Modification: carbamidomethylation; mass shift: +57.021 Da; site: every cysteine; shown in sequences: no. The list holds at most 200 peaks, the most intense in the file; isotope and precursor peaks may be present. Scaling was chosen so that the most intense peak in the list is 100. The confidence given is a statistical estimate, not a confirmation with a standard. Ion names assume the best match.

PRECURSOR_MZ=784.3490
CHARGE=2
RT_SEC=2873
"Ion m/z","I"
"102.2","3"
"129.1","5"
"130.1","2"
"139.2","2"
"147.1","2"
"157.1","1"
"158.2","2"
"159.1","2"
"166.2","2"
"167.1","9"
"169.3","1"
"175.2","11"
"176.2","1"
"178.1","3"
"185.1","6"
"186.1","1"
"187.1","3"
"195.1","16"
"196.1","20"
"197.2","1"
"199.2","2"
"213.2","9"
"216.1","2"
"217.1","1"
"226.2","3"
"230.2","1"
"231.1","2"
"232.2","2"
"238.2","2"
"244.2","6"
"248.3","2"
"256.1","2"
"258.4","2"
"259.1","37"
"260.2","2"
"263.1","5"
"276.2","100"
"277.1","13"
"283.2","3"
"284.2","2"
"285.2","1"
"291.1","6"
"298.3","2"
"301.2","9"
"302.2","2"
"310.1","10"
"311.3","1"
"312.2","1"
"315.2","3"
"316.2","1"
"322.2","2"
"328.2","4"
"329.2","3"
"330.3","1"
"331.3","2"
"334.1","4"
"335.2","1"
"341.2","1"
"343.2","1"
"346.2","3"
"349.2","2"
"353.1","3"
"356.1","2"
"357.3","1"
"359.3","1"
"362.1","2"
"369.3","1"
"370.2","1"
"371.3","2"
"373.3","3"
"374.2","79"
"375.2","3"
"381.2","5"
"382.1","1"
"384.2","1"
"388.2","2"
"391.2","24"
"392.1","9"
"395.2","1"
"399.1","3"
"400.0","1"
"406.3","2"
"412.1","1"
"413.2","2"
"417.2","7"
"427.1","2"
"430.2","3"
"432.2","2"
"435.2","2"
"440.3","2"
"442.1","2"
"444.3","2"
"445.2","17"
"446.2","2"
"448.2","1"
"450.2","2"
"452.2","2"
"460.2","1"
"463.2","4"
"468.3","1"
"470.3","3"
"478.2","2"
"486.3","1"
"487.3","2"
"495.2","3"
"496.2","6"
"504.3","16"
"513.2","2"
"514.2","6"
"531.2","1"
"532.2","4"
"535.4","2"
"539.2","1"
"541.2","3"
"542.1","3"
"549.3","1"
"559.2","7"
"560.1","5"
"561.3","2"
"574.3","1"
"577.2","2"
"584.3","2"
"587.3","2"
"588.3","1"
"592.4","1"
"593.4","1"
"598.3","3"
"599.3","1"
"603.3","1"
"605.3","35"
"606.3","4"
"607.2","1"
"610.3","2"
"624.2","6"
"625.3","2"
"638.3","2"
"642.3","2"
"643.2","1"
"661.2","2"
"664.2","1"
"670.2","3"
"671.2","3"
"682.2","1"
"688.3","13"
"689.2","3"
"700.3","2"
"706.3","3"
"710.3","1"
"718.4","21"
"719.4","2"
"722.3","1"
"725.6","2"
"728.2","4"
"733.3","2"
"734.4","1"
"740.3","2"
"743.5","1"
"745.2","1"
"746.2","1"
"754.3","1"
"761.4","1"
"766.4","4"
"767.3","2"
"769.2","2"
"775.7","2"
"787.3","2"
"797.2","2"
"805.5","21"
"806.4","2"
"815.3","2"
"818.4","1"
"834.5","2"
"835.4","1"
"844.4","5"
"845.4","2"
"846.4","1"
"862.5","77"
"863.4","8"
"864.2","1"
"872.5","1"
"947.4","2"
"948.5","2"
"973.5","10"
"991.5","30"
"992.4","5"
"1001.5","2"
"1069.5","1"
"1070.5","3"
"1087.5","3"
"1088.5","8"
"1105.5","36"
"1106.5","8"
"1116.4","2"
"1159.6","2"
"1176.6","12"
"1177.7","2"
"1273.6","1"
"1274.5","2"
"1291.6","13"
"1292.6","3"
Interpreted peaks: [(175.2, "y(1) +R"), (276.2, "y(2) +T"), (391.2, "y(3) +D"), (504.3, "y(4) +L"), (605.3, "y(5) +T"), (718.4, "y(6) +L"), (805.5, "y(7) +S"), (862.5, "y(8) +G"), (991.5, "y(9) +E"), (1105.5, "y(10) +N"), (1176.6, "y(11) +A"), (1291.6, "y(12) +D"), (277.1, "b(2) +EM[Oxidation]"), (392.1, "b(3) +D"), (463.2, "b(4) +A"), (577.2, "b(5) +N"), (706.3, "b(6) +E"), (1292.6, "b(12)"), (587.3, "y(5)-H2O"), (844.4, "y(8)-H2O"), (973.5, "y(9)-H2O"), (1087.5, "y(10)-H2O"), (259.1, "b(2)-H2O"), (445.2, "b(4)-H2O"), (559.2, "b(5)-H2O"), (688.3, "b(6)-H2O"), (435.2, "a(4)"), (374.2, "b(3)-H2O or y(3)-NH3"), (446.2, "b(4)-H2O M+1"), (606.3, "y(5) M+1"), (719.4, "y(6) M+1"), (806.4, "y(7) M+1"), (845.4, "y(8)-H2O M+1"), (863.4, "y(8) M+1"), (992.4, "y(9) M+1"), (1106.5, "y(10) M+1"), (1177.7, "y(11) M+1")]
First choice: EM[Oxidation]DANEGSLTLDTR [99%]
Mods: oxidation on M2 | Chemical formula: C61H102N18O28S | Calculated mass: 1566.6832 Da | Precursor error: +0.2 ppm | Backbone bonds with an ion: 12 of 13 | Measured neutral mass: 1566.683 Da

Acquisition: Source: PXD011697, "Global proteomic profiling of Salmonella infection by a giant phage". This one is from Salmonella phage SPN3US. Conditions of this sample: material: cells; medium: M9CA medium with glucose. For digestion, trypsin was used. The mass spectrometer was Orbitrap Fusion Lumos. Low-resolution MS/MS; allow 0.5 m/z on fragment masses.